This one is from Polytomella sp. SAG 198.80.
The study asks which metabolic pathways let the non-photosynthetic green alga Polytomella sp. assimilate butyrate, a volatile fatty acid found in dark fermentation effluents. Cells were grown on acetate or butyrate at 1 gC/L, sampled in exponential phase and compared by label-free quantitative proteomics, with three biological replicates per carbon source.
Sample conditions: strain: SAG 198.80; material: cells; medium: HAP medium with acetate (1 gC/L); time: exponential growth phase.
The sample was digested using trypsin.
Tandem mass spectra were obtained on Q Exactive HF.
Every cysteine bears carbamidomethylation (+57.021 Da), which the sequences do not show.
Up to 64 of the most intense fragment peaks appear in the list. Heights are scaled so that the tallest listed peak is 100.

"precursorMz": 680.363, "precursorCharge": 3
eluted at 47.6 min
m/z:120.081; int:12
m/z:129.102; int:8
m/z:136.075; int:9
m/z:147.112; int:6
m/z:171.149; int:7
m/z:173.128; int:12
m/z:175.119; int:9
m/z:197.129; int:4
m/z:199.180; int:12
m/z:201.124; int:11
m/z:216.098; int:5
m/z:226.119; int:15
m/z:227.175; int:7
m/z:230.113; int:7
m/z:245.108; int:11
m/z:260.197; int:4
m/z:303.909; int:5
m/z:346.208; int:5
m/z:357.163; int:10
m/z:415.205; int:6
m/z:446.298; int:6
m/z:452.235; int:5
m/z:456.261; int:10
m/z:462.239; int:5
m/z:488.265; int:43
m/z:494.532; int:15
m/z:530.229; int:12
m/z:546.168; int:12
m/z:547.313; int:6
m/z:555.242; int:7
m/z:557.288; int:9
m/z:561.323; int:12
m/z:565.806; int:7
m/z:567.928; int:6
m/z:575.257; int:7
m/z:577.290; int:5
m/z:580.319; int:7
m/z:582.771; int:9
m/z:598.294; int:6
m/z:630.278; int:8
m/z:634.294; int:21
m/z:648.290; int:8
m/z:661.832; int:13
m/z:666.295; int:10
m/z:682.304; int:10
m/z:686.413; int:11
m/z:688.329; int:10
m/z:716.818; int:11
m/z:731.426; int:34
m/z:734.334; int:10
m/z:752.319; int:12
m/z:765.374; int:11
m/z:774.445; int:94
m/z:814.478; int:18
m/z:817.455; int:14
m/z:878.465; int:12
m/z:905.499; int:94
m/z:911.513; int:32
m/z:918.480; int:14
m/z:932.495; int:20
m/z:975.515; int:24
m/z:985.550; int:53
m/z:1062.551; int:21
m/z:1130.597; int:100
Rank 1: VVSQYSSLLSPM[+15.9949]AVDSVLK (prob. 0.99)
Monoisotopic mass: 2038.0656 Da
Explained intensity: 24%
Cleavages seen: 9 of 18
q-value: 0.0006
Order taken from the database: V1-Y5, S6-L9, A13-V14, S16-V17
Fragment annotation:
129.102	y1-H2O
136.075	immonium Y
147.112	y1
171.149	a2
260.197	y2
446.298	y4
456.261	y9-CH4SO^2
488.265	y9^2
561.323	y5
577.290	b5
731.426	y7
734.334	b7-NH3
878.465	y8
911.513	y9-CH4SO
975.515	y9
1062.551	y10